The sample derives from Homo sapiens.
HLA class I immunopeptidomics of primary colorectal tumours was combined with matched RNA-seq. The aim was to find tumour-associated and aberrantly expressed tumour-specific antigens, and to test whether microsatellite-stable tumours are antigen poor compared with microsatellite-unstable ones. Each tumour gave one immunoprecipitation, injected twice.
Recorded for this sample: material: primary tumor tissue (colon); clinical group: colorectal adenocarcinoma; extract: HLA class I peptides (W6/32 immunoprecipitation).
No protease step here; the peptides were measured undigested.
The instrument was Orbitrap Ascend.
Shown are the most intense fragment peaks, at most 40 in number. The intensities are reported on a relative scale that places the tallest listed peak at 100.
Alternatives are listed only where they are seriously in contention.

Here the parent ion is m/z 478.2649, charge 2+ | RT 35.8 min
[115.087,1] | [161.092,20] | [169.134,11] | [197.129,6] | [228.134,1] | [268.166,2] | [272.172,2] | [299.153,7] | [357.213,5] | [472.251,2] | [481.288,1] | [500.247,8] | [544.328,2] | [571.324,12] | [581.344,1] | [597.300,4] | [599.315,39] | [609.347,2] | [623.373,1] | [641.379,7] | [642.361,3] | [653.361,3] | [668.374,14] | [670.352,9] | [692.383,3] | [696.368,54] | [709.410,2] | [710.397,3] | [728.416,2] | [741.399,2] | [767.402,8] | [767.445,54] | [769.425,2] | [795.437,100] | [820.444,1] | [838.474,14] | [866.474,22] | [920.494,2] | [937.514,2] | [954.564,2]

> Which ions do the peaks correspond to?
161.092: y2; 169.134: int(VP-CO); 197.129: int(VP); 268.166: int(PVA); 357.213: y4; 472.251: a4; 500.247: b4; 571.324: a5; 599.315: b5; 668.374: a6; 696.368: b6; 767.445: a7; 795.437: b7; 838.474: a8; 866.474: b8

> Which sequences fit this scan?
VDREVPVAA
Reliability: 99%

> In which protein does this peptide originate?
Serine protease inhibitor Kazal-type 4 (SPINK4, O60575), residues 18 to 26.

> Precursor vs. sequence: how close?
The calculated m/z comes out at 478.2640, for an error of +1.9 ppm.